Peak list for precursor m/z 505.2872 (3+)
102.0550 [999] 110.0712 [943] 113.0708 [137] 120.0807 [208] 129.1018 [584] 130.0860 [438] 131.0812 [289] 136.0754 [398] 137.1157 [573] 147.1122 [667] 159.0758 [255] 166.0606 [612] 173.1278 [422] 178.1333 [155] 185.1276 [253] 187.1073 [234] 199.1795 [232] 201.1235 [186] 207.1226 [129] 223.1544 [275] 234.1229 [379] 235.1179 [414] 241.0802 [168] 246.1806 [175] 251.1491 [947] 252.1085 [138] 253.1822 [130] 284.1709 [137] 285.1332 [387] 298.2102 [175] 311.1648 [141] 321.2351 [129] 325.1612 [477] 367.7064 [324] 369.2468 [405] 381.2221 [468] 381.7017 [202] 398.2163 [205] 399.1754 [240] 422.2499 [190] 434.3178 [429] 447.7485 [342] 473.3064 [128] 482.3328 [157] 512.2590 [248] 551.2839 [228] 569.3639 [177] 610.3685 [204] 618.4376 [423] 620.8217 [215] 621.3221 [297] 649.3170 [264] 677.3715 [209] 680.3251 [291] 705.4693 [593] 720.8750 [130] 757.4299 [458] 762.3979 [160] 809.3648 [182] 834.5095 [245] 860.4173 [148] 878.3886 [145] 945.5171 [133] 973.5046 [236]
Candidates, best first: {"K[Label:13C(6)15N(2)]ADVEEESLALR[Label:13C(6)15N(4)]K[Label:13C(6)15N(2)]": "99%"}
Modifications: a heavy SILAC label on K1, a heavy SILAC label on R12 and a heavy SILAC label on K13
Theoretical neutral mass: 1512.8358 Da
Precursor error: +2.6 ppm
Bonds covered: 8 of 12
Protein: Proliferation marker protein Ki-67 (MKI67, P46013)
Neutral mass: 1512.840 Da
Marked peaks: 102.0550 [Imm-E]; 137.1157 [y1-H2O]; 253.1822 [y4(2+)]; 321.2351 [y2]; 422.2499 [b4]; 434.3178 [y3]; 551.2839 [b5]; 618.4376 [y5]; 680.3251 [b6]; 705.4693 [y6]; 809.3648 [b7]; 834.5095 [y7]; 878.3886 [b8-H2O]

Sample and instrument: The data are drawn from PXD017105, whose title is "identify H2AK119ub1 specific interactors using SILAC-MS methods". Sample species: Homo sapiens. Sample conditions: strain: HEK293T; material: nuclear extract pull-down; extract: mononucleosome pull-down, in-gel digest; bait: H2AK119ub1 mononucleosome and unmodified H2A mononucleosome mixed. Protein digestion was performed with trypsin. Spectra were recorded on Q Exactive using HCD fragmentation.